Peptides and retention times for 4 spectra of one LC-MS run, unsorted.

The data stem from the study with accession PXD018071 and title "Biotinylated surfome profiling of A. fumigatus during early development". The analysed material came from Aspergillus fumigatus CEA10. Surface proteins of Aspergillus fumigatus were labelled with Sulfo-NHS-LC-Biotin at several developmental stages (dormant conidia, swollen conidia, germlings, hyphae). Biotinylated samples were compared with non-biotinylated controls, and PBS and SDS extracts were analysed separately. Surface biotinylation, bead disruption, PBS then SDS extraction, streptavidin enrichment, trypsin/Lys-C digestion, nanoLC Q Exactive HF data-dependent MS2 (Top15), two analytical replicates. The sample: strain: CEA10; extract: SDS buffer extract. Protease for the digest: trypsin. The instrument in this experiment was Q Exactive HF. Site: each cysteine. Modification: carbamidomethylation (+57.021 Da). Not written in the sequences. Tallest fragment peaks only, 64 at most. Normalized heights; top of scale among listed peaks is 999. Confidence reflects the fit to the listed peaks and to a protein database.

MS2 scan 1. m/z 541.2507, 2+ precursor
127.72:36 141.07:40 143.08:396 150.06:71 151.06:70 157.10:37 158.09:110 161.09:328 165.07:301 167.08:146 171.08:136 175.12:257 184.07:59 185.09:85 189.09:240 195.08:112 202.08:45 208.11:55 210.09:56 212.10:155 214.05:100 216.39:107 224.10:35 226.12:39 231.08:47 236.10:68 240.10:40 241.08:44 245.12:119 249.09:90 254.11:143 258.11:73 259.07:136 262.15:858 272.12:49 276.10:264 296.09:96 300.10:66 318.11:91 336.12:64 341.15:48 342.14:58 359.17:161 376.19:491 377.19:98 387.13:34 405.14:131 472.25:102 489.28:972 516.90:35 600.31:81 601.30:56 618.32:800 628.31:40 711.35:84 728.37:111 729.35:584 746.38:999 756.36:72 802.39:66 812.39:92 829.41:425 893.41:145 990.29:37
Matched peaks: 175.12 y1+ +R | 262.15 y2+ +S | 376.19 y3+ +N | 489.28 y4+ +L | 618.32 y5+ +E | 746.38 y6+ +Q | 893.41 y7+ +M(ox) | 189.09 b2+ +ST | 336.12 b3+ +M(ox) | 158.09 y1-NH3+ | 245.12 y2-NH3+ | 359.17 y3-NH3+ | 472.25 y4-NH3+ | 600.31 y5-H2O+ | 728.37 y6-H2O+ | 729.35 y6-NH3+ | 829.41 y7-CH4SO+ | 171.08 b2-H2O+ | 272.12 b3-CH4SO+ | 318.11 b3-H2O+ | 161.09 a2+ | 184.07 internal NS-H2O | 202.08 internal NS | 231.08 internal TM(ox)-H2O | 240.10 internal QE-H2O | 249.09 internal TM(ox) | 258.11 internal QE | 276.10 internal M(ox)Q | 387.13 internal M(ox)QE-H2O | 405.14 internal M(ox)QE
Leading candidate: STM(ox)QELNSR
ID confidence: very strong
Competing matches: n/a
Elution time: 21.6 minutes

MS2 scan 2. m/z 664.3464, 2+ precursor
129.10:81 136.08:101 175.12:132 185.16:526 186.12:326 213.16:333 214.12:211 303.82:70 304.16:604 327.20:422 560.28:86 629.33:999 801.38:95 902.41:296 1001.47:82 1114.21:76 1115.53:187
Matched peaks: 175.12 y1+ +R | 304.16 y2+ +E | 629.33 y5+ +PID | 801.38 y7+ +GD | 902.41 y8+ +T | 1001.47 y9+ +V | 1115.53 y10+ +N | 213.16 b2+ +IV | 327.20 b3+ +N | 185.16 a2+ | 186.12 internal VN-CO | 214.12 internal VN
Leading candidate: IVNVTGDPIDER
ID confidence: very strong
Competing matches: n/a
Elution time: 44.8 minutes

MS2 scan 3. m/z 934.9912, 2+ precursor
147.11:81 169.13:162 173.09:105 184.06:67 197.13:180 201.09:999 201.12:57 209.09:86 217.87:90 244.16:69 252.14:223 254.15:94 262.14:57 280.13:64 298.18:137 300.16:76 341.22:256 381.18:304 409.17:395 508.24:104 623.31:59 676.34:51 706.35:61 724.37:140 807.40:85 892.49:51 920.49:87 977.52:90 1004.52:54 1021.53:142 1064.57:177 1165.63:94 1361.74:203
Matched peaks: 147.11 y1+ +K | 244.16 y2+ +P | 341.22 y3+ +P | 1064.57 y10+ | 1165.63 y11+ +T | 1361.74 y13+ +PV | 209.09 b2+ +(pyro)-QP | 280.13 b3+ +A | 409.17 b4+ +E | 508.24 b5+ +V | 252.14 a3+ | 381.18 a4+ | 298.18 internal PVT | 300.16 internal AEV | 623.31 internal PSTSHI
Leading candidate: (pyro)-QPAEVPVTPSTSHITPPK
ID confidence: very strong
Competing matches: n/a
Elution time: 72.7 minutes

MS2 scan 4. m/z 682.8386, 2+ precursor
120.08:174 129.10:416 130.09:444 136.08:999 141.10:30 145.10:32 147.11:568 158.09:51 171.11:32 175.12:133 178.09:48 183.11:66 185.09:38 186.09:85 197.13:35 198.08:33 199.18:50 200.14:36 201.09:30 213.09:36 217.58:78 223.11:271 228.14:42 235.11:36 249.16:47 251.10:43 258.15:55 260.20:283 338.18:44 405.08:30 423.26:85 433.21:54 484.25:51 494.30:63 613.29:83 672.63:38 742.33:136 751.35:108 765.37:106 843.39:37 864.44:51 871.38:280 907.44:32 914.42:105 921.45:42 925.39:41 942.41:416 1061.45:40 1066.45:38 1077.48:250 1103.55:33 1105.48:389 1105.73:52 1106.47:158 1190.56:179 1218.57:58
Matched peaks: 147.11 y1+ +K | 260.20 y2+ +I | 423.26 y3+ +Y | 494.30 y4+ +A | 258.15 b2+ +RT | 484.25 b4+ +PE | 613.29 b5+ +E | 742.33 b6+ +E | 871.38 b7+ +E | 942.41 b8+ +A | 1105.48 b9+ +Y | 1218.57 b10+ +I | 129.10 y1-H2O+ | 130.09 y1-NH3+ | 1190.56 y10-H2O+ | 338.18 b3-NH3+ | 925.39 b8-NH3+ | 914.42 a8+ | 1077.48 a9+ | 201.09 internal EA | 235.11 internal AY | 136.08 imm Y
Leading candidate: RTPEEEEAYIK
ID confidence: very strong
Competing matches: n/a
Elution time: 75.3 minutes